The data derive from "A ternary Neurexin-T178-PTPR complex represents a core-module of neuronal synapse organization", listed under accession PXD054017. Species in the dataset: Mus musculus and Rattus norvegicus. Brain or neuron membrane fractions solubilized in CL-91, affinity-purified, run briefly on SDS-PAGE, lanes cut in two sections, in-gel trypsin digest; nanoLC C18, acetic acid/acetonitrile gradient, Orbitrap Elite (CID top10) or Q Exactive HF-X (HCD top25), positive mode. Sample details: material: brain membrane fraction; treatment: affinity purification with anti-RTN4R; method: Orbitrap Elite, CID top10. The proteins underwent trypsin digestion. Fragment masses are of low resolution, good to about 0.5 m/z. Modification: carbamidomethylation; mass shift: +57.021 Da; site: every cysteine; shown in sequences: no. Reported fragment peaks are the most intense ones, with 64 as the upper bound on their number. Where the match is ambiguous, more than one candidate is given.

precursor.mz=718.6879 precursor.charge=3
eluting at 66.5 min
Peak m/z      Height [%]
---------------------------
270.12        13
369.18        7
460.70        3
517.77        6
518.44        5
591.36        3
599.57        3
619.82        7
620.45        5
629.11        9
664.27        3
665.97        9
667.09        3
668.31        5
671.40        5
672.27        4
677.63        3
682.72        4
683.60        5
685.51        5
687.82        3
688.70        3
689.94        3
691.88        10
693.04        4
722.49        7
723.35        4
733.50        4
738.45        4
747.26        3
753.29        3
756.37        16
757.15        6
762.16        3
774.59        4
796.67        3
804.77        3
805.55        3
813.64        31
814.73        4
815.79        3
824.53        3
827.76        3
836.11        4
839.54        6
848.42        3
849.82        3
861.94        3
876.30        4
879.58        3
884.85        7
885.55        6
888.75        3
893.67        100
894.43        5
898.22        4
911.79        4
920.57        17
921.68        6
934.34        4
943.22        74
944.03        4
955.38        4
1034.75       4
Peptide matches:
  [Formyl]-LQVCNLCGFNPTPHLVEK - strong
Calculated mass: 2153.0398 Da
Backbone bonds with an ion: 8 of 17
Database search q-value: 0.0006
From protein: Protein bassoon (Bsn, O88737)
Neutral mass: 2153.042 Da
Peak annotations: 270.12 [b2], 369.18 [b3], 517.77 [y9++], 591.36 [y10++], 619.82 [y11++], 629.11 [y16+++], 722.49 [y6], 723.35 [y6 iso1], 756.37 [b6 or y13++], 813.64 [y14++], 893.67 [y15++], 920.57 [y8], 921.68 [y8 iso1], 943.22 [y16++], 955.38 [b8-H2O]